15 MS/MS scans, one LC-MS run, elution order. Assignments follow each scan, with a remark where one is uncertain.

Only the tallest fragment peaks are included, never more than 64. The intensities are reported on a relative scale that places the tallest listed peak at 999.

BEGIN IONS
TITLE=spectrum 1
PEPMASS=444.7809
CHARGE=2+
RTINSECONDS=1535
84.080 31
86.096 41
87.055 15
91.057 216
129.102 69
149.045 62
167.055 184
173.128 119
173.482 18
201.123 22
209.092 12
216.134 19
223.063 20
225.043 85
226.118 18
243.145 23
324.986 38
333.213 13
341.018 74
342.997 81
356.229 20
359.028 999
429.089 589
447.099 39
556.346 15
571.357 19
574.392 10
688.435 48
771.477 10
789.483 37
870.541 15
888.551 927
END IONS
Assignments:
K-NH3 immonium	84.08
L/I immonium	86.10
N immonium	87.06
a2	173.13
b2	201.12
y3	333.21
b5	556.35
y5	574.39
y6	688.44
b7	771.48
precursor	888.55
Best match: SLNKISKV
Match confidence: favoured, 80%
Other candidates: none
Precursor neutral mass: 887.547 Da

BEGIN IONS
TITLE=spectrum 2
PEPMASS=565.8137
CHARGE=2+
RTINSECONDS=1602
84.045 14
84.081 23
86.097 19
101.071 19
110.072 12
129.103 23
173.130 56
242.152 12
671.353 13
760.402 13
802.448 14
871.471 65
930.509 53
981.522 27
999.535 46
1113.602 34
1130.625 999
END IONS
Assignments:
E-H2O immonium	84.05
K-NH3 immonium	84.08
L/I immonium	86.10
Q immonium	101.07
a2	173.13
y2-H2O	242.15
y6	802.45
b7	871.47
y7	930.51
b8-H2O	981.52
b8	999.54
Best match: SLQEREKQL
Match confidence: probable, 95%
Other candidates: none
Modified residues: none; Elemental formula: C47H83N15O17; Matched intensity: 24%; Precursor neutral mass: 1129.613 Da

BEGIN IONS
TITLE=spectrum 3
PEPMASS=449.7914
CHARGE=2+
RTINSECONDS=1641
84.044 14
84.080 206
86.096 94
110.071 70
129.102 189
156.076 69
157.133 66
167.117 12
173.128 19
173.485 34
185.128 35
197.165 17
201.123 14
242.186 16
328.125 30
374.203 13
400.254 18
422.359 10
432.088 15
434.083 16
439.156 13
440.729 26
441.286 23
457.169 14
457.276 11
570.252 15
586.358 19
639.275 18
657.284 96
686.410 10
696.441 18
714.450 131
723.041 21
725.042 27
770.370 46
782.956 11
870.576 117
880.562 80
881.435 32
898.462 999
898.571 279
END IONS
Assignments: none
Best match: no reliable match
Precursor neutral mass: 897.568 Da

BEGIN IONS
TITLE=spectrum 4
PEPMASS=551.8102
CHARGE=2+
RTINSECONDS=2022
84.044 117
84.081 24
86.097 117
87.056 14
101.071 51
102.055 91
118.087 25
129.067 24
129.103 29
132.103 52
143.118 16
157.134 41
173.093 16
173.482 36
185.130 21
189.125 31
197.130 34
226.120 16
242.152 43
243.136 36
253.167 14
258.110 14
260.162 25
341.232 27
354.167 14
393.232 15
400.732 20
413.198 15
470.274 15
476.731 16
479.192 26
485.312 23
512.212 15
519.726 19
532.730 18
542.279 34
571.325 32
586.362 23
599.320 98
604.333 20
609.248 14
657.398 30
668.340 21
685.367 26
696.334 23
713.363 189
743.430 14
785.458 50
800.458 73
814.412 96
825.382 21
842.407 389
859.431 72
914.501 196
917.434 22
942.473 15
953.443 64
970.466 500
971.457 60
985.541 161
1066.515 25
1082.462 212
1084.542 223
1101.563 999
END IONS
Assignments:
E-H2O immonium	84.04
K-NH3 immonium	84.08
L/I immonium	86.10
Q immonium	101.07
E immonium	102.06
y1	118.09
b2	173.09
y2	189.13
b3-H2O	226.12
b8++	393.23
b5	485.31
b6	586.36
b7	657.40
b8	785.46
b9	914.50
b10	985.54
Best match: ATAKITAQEAV
Match confidence: probable, 90%
Other candidates: none
Modified residues: none; Elemental formula: C47H83N13O17; Matched intensity: 20%; Precursor neutral mass: 1101.606 Da
Likely also present: ALREENEQL (2+), giving y1 132.10, b2 185.13, y2 260.16, b3 341.23, b4 470.27, b5 599.32, b6 713.36, b7 842.41, y7 917.43, b8 970.47

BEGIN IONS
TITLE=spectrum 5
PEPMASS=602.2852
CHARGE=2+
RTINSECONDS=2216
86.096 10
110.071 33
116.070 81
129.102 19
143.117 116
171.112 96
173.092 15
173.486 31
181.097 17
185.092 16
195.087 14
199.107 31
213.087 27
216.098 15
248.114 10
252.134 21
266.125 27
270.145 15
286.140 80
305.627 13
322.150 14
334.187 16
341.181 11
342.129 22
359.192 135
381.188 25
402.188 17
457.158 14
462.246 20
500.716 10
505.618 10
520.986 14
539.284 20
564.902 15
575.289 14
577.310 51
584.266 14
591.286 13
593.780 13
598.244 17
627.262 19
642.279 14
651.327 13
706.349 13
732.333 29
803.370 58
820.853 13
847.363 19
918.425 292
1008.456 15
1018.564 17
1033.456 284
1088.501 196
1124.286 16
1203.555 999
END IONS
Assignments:
H immonium	110.07
y1	116.07
a2	143.12
b2	171.11
int(DP-CO)	185.09
int(HG)	195.09
int(DP)	213.09
int(HGA)	266.13
b3	286.14
int(PVH)	334.19
int(PDE)	342.13
y4	381.19
y8-H2O++	402.19
int(DPDE)	457.16
int(PVHGA)	462.25
y6	577.31
b6	627.26
y7	706.35
y8-H2O	803.37
y9	918.43
y10	1033.46
b11	1088.50
precursor	1203.56
Best match: AVDPDEPVHGAP
Match confidence: probable, 95%
Other candidates: none
Modified residues: none; Elemental formula: C52H78N14O19; Matched intensity: 80%; Precursor neutral mass: 1202.556 Da

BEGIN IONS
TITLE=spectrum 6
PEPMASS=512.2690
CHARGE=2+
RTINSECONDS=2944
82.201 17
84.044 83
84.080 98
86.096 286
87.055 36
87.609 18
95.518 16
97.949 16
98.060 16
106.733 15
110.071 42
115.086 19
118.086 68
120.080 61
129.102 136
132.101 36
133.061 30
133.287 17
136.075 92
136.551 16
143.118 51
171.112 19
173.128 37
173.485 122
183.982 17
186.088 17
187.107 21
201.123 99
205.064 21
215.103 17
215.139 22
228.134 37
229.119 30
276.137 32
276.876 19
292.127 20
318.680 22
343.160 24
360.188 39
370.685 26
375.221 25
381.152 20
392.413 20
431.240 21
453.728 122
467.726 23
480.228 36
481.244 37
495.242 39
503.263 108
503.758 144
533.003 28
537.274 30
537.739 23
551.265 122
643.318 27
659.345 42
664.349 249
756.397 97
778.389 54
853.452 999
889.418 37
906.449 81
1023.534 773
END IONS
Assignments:
Q-NH3 immonium	84.04
K-NH3 immonium	84.08
L/I immonium	86.10
N immonium	87.06
y1	118.09
F immonium	120.08
y2-H2O	228.13
y2-NH3	229.12
b5++	276.14
y3-NH3	343.16
y3	360.19
b8++	453.73
b4	480.23
precursor-H2O++	503.26
precursor-NH3++	503.76
b5	551.27
b6	664.35
b7	778.39
b8-NH3	889.42
b8	906.45
precursor	1023.53
Best match: KGM[+15.9949]FAINQV
Match confidence: probable, 85%
Other candidates: none
Modified residues: oxidation on M3; Elemental formula: C45H74N12O13S; Matched intensity: 51%; Precursor neutral mass: 1022.523 Da

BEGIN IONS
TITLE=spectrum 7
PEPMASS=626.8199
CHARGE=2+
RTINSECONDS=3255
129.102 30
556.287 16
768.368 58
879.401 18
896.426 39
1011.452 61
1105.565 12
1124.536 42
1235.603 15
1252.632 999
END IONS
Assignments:
y4	556.29
y6	768.37
y7-NH3	879.40
y7	896.43
y8	1011.45
y9	1124.54
precursor	1252.63
Best match: KLDQPDRFSF
Match confidence: secure, 99%
Other candidates: none
Modified residues: none; Elemental formula: C57H85N15O17; Matched intensity: 96%; Precursor neutral mass: 1251.625 Da

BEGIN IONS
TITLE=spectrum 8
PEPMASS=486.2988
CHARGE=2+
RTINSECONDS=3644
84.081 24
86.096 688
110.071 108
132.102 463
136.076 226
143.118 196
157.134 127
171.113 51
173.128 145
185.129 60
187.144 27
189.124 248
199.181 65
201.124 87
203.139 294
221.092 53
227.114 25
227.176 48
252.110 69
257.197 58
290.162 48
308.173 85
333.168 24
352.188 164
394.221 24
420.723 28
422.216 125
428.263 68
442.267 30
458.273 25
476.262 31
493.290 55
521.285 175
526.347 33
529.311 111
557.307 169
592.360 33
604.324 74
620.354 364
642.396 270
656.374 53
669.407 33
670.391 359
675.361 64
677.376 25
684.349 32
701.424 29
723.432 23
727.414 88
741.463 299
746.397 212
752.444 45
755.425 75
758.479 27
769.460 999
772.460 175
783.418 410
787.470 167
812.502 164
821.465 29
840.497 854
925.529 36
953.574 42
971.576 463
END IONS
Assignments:
L/I immonium	86.10
y1	132.10
a2	157.13
int(LS-CO)	173.13
b2	185.13
int(LS)	201.12
y2	203.14
b4	428.26
y8-NH3++	442.27
a5	529.31
b5	557.31
a6	642.40
b6	670.39
a7	741.46
b7	769.46
y7	787.47
a8	812.50
b8	840.50
Best match: ALSREIVAI
Match confidence: probable, 95%
Other candidates: none
Modified residues: none; Elemental formula: C43H78N12O13; Matched intensity: 55%; Precursor neutral mass: 970.583 Da
Likely also present: GLHNVVYGI (2+), giving b2 171.11, y2 189.12, b3 308.17, y3 352.19, b4 422.22, b5 521.29, b6 620.35, b7 783.42

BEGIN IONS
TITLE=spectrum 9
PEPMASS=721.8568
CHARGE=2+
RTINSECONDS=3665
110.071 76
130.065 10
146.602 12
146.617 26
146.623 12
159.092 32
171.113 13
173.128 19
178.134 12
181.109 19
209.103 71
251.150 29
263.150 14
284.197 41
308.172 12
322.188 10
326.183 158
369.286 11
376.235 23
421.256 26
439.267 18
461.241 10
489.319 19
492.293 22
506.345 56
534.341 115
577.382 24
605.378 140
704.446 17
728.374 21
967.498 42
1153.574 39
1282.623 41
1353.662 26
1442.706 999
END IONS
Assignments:
H immonium	110.07
W immonium	159.09
a2	173.13
b6	728.37
b9	967.50
b10	1153.57
b11	1282.62
b12	1353.66
precursor	1442.71
Best match: SLFKHDPAAWEAA
Match confidence: probable, 85%
Other candidates: none
Modified residues: none; Elemental formula: C67H95N17O19; Matched intensity: 58%; Precursor neutral mass: 1441.699 Da

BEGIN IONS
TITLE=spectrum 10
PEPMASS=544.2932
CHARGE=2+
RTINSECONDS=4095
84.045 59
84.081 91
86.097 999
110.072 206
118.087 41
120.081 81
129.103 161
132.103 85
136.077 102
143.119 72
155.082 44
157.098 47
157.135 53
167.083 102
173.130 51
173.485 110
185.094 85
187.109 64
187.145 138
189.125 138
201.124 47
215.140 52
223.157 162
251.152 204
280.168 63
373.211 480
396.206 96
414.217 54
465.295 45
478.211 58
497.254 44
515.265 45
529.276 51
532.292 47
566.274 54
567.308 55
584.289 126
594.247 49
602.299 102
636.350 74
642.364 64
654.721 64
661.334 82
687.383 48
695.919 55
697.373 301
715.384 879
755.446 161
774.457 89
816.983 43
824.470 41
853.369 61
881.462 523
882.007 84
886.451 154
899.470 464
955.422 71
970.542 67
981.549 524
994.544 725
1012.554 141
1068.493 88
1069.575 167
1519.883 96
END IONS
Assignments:
L/I immonium	86.10
H immonium	110.07
Y immonium	136.08
int(PS-CO)	157.10
int(PS-H2O)	167.08
int(SL-CO)	173.13
int(PS)	185.09
y2	189.13
int(SL)	201.12
a2	223.16
b2	251.15
y4	373.21
b3-H2O	396.21
b3	414.22
b4-H2O	497.25
b4	515.27
b5-H2O	584.29
b5	602.30
b6-H2O	697.37
b6	715.38
b8-H2O	881.46
b8	899.47
b9-H2O	994.54
b9	1012.55
Best match: HLYTSLPSLG
Match confidence: secure, 99%
Other candidates: none
Modified residues: none; Elemental formula: C50H78N12O15; Matched intensity: 64%; Precursor neutral mass: 1086.572 Da

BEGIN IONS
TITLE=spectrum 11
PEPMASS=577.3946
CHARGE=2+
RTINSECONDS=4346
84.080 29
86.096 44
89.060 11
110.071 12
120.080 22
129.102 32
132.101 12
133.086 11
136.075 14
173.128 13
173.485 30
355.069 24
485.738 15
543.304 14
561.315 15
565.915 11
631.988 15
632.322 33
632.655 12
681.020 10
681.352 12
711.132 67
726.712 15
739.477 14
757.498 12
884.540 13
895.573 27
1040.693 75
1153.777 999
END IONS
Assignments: none
Best match: no confident match
Precursor neutral mass: 1152.775 Da

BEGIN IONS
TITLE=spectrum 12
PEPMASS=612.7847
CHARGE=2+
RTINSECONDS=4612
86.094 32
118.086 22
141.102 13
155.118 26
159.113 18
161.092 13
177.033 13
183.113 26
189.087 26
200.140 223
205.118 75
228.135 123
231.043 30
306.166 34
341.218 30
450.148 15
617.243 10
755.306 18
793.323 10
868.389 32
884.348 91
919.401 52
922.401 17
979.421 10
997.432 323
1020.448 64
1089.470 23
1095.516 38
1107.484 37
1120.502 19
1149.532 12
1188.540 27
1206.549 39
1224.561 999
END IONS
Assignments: none
Best match: no confident match
Precursor neutral mass: 1223.555 Da

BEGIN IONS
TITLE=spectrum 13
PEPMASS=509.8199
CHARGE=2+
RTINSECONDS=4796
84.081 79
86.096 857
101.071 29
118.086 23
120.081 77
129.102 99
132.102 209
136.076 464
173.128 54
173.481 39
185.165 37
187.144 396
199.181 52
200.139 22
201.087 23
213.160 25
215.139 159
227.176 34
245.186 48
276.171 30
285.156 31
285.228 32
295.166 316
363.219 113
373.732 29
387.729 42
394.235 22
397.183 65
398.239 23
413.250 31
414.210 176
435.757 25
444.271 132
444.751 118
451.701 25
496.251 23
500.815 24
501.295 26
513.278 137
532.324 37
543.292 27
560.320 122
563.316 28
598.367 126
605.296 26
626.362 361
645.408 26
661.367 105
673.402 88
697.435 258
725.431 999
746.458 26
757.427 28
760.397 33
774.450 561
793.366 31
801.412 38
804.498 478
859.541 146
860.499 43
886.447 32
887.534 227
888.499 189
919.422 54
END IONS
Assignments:
K-NH3 immonium	84.08
L/I immonium	86.10
F immonium	120.08
y1	132.10
a2	187.14
b2	215.14
y2-H2O	227.18
y2	245.19
int(FK)	276.17
int(GNL)	285.16
b7++	387.73
y7-NH3++	394.24
int(GNLL)	398.24
int(KGNL)	413.25
b8-NH3++	435.76
b8++	444.27
precursor-H2O++	500.82
b6	661.37
a7	746.46
b7-NH3	757.43
b7	774.45
y7	804.50
a8	859.54
b8	887.53
Best match: TIFKGNLLI
Match confidence: favoured, 80%
Other candidates: none
Precursor neutral mass: 1017.625 Da

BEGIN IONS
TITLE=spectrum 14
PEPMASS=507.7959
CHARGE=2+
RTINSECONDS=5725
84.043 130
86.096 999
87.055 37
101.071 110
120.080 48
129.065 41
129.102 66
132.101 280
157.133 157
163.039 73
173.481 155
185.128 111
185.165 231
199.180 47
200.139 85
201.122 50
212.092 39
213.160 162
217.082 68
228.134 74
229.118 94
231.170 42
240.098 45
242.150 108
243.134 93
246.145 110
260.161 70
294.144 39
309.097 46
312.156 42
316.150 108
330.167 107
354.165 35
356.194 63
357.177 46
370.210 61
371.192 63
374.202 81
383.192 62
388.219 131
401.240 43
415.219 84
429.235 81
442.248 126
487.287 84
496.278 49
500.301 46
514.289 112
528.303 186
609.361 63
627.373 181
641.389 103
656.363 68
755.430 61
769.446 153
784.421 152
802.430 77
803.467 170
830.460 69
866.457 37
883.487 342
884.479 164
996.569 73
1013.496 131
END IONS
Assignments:
Q-NH3 immonium	84.04
L/I immonium	86.10
N immonium	87.06
Q immonium	101.07
y1	132.10
b2	201.12
y2-H2O	242.15
y2-NH3	243.13
y2	260.16
b3	316.15
y3-H2O	356.19
y3-NH3	357.18
y3	374.20
a4	401.24
b4	429.24
y4	487.29
b5	528.30
b6	641.39
b7	755.43
b8-NH3	866.46
b8	883.49
Best match: TVDLVINQL
Match confidence: secure, 98%
Other candidates: none
Modified residues: none; Elemental formula: C45H79N11O15; Matched intensity: 44%; Precursor neutral mass: 1013.577 Da

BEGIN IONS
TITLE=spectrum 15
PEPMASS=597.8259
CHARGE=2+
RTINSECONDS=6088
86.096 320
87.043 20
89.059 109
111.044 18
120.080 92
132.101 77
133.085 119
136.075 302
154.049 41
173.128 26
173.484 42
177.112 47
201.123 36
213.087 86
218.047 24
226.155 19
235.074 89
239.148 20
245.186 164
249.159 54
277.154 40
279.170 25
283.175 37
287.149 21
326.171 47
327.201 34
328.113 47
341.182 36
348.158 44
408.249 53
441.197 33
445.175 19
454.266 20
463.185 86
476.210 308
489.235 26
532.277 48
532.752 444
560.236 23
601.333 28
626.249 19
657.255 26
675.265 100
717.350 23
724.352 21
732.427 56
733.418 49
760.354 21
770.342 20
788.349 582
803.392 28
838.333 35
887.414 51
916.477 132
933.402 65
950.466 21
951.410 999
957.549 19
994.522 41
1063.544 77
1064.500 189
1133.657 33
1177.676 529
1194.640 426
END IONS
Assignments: none
Best match: not identified
Precursor neutral mass: 1193.637 Da
A peptide near this m/z would explain some peaks: SM[+15.9949]IDPDIYLL (2+), giving y1 132.10, b2 235.07, y2 245.19, b3 348.16, y3 408.25, b4 463.19, b5 560.24, b6 675.27, y6 733.42, b7 788.35, b8 951.41, b9 1064.50

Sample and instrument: The origin of the sample is Homo sapiens. HLA-I complexes from SK-N-MC/HLA-A*02:01 cells were immunoprecipitated (bb7.2 then w6/32) and acid-eluted. Peptides were fractionated on monolithic C18 RP-HPLC into pools, then analysed label-free on an Orbitrap Fusion. Recorded for this sample: run type: fraction series; strain: SK-N-MC expressing HLA-A*02:01; material: cells; health: Ewing sarcoma; treatment: untreated; extract: HLA class I peptides (bb7.2 immunoprecipitation); fraction: 2. Was there a digestion step? No, the peptides were measured without protease treatment. Acquired on Orbitrap Fusion.